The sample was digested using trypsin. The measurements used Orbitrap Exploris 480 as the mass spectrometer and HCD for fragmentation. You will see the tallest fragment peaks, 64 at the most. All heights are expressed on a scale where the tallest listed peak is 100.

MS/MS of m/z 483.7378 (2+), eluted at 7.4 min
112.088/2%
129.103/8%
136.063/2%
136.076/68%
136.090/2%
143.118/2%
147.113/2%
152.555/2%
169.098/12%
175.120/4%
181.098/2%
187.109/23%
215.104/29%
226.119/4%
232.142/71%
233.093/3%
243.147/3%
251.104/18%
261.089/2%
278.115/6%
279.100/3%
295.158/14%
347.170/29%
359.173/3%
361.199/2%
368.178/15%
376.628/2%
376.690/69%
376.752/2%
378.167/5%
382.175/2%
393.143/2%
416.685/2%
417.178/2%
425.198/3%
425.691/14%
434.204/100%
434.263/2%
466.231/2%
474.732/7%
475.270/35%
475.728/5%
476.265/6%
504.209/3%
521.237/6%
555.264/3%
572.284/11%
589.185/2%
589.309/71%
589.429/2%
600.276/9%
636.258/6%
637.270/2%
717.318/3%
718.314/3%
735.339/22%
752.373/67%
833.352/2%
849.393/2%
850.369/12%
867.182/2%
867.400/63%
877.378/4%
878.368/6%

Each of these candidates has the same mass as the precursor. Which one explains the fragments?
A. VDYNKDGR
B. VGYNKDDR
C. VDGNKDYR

VDYNKDGR, choice A. Ion matches (b and y): 13 for A, 3 for B and 6 for C.

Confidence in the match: 99%
Peaks accounted for:
m/z 112.088: imm(R-NH3)
m/z 136.076: imm(Y)
m/z 175.120: y1
m/z 187.109: a2
m/z 215.104: b2
m/z 232.142: y2
m/z 243.147: internal NK
m/z 251.104: internal DY-CO
m/z 278.115: internal YN
m/z 279.100: internal DY
m/z 295.158: y5++
m/z 347.170: y3
m/z 368.178: y6-NH3++
m/z 376.690: y6++
m/z 378.167: b3
m/z 393.143: internal DYN
m/z 425.198: y7-H2O++
m/z 425.691: y7-NH3++
m/z 434.204: y7++
m/z 474.732: prec-H2O++
m/z 475.270: y4
m/z 521.237: internal DYNK
m/z 572.284: y5-NH3
m/z 589.309: y5
m/z 717.318: b6-H2O
m/z 718.314: b6-NH3
m/z 735.339: b6
m/z 752.373: y6
m/z 849.393: y7-H2O
m/z 850.369: y7-NH3
m/z 867.400: y7